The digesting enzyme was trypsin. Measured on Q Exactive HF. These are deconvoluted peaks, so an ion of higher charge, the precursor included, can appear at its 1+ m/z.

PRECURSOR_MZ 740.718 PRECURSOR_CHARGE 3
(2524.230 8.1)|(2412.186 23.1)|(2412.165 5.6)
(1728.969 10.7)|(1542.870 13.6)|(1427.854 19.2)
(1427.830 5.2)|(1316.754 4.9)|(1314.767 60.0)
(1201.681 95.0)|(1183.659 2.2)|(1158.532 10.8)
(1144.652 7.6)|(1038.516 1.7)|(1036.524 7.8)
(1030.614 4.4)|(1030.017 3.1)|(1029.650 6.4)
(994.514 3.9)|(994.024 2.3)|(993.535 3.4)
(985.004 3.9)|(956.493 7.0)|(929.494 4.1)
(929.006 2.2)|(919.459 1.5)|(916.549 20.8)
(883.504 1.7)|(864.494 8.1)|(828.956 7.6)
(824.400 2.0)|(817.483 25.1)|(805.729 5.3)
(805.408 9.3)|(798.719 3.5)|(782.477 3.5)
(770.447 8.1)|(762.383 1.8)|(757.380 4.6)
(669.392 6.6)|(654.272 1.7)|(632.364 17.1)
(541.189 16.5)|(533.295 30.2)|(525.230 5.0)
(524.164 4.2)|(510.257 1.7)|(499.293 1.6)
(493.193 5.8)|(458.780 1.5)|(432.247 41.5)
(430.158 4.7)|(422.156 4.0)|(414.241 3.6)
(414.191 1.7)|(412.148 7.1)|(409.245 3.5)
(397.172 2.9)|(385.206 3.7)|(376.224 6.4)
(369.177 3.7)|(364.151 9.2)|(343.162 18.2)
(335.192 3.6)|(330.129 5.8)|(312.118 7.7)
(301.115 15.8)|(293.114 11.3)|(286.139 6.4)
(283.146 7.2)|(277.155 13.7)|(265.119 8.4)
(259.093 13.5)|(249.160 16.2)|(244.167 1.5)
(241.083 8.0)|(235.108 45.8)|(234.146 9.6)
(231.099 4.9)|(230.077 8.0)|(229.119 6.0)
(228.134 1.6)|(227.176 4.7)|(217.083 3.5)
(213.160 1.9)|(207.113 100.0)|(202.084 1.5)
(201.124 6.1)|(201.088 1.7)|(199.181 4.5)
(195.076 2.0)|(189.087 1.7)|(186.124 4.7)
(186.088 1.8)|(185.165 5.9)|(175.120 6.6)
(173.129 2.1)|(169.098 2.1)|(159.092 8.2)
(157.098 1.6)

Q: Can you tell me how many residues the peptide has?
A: It has 20 residues.

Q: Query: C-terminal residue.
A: Lysine, K.

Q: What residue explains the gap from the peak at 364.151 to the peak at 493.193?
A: The gap amounts to 129.042; the matching residue is glutamate (E) at residue mass 129.043.

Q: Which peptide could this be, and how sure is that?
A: AYEEANDLLGDIVK[+57.0215]VTPTSK
Chance of being right: 90%

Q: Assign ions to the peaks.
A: 173.13 = internal-VT-CO; 185.17 = internal-IV-CO; 186.09 = internal-AN; 189.09 = internal-TS; 199.18 = internal-LL-CO; 201.09 = internal-EA; 201.12 = internal-VT; 202.08 = internal-ND-CO; 207.11 = a2; 213.16 = internal-IV; 227.18 = internal-LL; 229.12 = internal-DL; 230.08 = internal-ND; 231.10 = internal-EE-CO; 234.15 = y2; 235.11 = b2; 241.08 = internal-EE-H2O; 259.09 = internal-EE; 265.12 = internal-YE-CO; 286.14 = internal-LGD; 293.11 = internal-YE; 301.12 = internal-AND; 312.12 = internal-EEA-H2O; 330.13 = internal-EEA; 335.19 = y3; 343.16 = internal-NDL; 364.15 = b3; 409.25 = y7^2; 414.24 = y4-H2O; 422.16 = internal-YEE; 430.16 = internal-EAND; 432.25 = y4; 458.78 = y8^2; 493.19 = b4; 533.30 = y5; 632.36 = y6; 817.48 = y7; 828.96 = y15^2; 864.49 = y16^2; 916.55 = y8; 929.01 = y17^2; 985.00 = b18-H2O^2; 993.54 = y18^2; 1144.65 = y10; 1183.66 = y11-H2O; 1201.68 = y11; 1314.77 = y12; 1427.85 = y13; 1542.87 = y14

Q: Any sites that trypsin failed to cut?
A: No missed cleavages.